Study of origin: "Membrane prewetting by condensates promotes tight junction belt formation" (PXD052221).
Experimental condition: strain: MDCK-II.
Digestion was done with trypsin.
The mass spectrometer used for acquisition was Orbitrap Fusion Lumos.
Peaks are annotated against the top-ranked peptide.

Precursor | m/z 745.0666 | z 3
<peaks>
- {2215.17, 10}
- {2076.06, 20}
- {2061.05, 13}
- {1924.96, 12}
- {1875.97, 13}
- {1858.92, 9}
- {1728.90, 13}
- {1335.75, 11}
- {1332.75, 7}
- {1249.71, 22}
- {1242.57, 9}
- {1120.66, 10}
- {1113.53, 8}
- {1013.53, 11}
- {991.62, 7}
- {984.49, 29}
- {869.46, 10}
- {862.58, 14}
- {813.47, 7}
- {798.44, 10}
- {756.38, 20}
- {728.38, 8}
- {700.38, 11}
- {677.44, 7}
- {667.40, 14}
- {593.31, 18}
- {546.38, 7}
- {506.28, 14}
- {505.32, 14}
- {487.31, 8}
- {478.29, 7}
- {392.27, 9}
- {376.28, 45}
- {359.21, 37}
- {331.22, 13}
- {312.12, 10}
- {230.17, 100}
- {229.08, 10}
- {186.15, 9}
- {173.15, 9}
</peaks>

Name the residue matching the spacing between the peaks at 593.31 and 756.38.
The gap comes to 163.07. The residue that fits is tyrosine (Y), residue mass 163.06.

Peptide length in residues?
Its length is 12 residues.

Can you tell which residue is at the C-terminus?
Lysine, written K.

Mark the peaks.
376.28 y1
505.32 y2
862.58 y3
991.62 y4
1120.66 y5
1249.71 y6
359.21 b1
506.28 b2
593.31 b3
756.38 b4
869.46 b5
984.49 b6
1113.53 b7
1242.57 b8
487.31 y2-H2O
331.22 a1
478.29 a2
728.38 a4
230.17 tag ion

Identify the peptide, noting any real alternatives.
[TMT6plex]-EFSYLDEEEK[TMT6plex]EK[TMT6plex] (99%)

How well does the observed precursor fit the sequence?
Since the calculated m/z is 745.0663, the error works out to +0.4 ppm.